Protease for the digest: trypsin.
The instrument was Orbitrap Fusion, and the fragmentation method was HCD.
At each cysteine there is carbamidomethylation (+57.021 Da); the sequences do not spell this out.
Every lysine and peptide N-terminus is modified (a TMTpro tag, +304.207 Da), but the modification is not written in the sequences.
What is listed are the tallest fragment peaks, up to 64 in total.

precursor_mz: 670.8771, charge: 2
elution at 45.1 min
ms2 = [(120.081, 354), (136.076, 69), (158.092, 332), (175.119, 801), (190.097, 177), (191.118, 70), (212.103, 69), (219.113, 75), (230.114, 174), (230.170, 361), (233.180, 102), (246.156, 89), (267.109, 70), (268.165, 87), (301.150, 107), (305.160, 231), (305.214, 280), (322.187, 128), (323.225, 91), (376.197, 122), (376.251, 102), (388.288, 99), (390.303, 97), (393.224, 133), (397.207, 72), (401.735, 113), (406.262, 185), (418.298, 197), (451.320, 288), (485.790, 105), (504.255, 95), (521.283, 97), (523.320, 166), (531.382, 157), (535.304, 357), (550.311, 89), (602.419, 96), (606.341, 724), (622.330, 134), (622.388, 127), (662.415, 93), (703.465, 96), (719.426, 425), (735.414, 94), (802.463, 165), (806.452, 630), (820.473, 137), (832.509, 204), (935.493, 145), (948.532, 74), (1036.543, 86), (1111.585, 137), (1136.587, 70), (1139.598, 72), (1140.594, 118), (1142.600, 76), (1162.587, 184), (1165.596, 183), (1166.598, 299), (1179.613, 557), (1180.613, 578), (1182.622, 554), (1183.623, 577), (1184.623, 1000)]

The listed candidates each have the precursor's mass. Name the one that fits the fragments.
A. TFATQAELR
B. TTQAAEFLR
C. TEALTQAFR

Final answer: C, TEALTQAFR. Matched b and y ions stand at 3 for A, 3 for B and 14 for C.

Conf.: very strong
Peak labels: imm. F at 120.081, y1-NH3 at 158.092, y1 at 175.119, internal TQA at 301.150, y2-NH3 at 305.160, intact tag at 305.214, y2 at 322.187, y3-NH3 at 376.197, y3 at 393.224, b1 at 406.262, y4-NH3 at 504.255, y4 at 521.283, b2 at 535.304, b3 at 606.341, y5 at 622.330, b4 at 719.426, y6 at 735.414, b5-H2O at 802.463, y7 at 806.452, b5 at 820.473, y8 at 935.493, b6 at 948.532